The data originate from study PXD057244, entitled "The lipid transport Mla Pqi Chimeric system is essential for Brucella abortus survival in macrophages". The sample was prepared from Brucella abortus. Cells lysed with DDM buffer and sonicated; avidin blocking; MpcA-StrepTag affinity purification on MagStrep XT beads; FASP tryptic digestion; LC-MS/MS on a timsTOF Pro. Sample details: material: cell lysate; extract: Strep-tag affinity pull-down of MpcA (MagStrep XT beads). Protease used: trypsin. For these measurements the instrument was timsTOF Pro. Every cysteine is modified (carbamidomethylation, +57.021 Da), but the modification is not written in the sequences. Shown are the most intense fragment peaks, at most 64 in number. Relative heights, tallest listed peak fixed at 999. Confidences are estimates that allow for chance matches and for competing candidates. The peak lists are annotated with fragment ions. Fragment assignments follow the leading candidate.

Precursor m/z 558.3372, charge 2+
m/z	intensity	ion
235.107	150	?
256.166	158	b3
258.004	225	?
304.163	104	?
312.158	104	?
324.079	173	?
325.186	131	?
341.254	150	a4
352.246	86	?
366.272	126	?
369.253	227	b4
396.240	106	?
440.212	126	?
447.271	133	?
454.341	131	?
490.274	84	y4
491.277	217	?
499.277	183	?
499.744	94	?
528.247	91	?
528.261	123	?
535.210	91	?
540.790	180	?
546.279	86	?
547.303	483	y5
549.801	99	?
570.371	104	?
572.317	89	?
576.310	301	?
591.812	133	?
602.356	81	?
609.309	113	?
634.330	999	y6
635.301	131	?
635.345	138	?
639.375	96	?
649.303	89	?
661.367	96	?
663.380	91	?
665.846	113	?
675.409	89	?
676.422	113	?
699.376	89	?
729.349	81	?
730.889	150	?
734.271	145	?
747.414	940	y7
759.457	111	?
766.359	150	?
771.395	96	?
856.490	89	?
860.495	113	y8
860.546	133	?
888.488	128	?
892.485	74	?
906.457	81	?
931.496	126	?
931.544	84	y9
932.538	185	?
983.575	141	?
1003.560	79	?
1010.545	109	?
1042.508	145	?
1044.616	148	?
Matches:
* LAALLSGPAFR: 90%
Chemical formula: C52H86N14O13
Theoretical neutral mass: 1114.6499 Da
Explained intensity: 32%
Source protein: Glycerol-3-phosphate dehydrogenase [NAD(P)+] (gpsA, Q57B06)
Taxon: Brucella abortus
Order not fixed by the main ion series: L1-A2, P8-R11